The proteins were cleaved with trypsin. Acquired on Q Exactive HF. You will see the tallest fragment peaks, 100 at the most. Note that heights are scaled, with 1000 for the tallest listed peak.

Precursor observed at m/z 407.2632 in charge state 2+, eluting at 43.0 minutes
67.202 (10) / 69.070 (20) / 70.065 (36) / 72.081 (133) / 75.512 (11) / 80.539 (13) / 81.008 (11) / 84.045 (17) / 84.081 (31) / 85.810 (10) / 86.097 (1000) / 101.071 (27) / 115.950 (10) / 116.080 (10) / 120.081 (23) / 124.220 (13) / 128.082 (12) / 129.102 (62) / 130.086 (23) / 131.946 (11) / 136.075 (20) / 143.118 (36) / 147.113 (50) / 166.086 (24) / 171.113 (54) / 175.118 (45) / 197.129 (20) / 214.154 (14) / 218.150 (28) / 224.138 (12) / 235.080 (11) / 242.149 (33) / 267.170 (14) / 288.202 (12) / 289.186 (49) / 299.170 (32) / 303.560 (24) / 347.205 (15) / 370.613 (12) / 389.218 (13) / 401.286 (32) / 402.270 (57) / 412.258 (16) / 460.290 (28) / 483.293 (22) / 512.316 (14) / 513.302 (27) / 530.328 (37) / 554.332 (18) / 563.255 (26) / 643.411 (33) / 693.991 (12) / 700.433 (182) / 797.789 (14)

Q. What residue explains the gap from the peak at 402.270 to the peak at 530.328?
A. The residue matching the gap of 128.058 is glutamine (Q), residue mass 128.059.

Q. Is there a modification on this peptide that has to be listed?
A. None to report.

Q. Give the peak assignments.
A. 147.113 = y1 +K; 218.150 = y2 +A; 289.186 = y3 +A; 402.270 = y4 +L; 530.328 = y5 +Q; 643.411 = y6 +L; 700.433 = y7 +G; 171.113 = b2 +IG; 412.258 = b4 +LQ; 129.102 = y1-H2O; 130.086 = y1-NH3; 513.302 = y5-NH3; 143.118 = a2; 214.154 = int. LQ-CO; 242.149 = int. LQ; 299.170 = int. GLQ; 84.045 = immonium Q-NH3; 84.081 = immonium K-NH3; 86.097 = immonium L/I; 101.071 = immonium Q

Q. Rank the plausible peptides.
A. IGLQLAAK
Reliability: firm
Alternatives: nothing close

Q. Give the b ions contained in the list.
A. b2 and b4.

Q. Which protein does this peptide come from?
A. Metalloendopeptidase OMA1, mitochondrial (OMA1, Q3SZN3), residues 398 to 405.

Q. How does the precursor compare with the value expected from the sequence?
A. The calculated value is m/z 407.2633, and the resulting error is -0.2 ppm.

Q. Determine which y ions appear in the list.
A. y1, y2, y3, y4, y5, y6 and y7.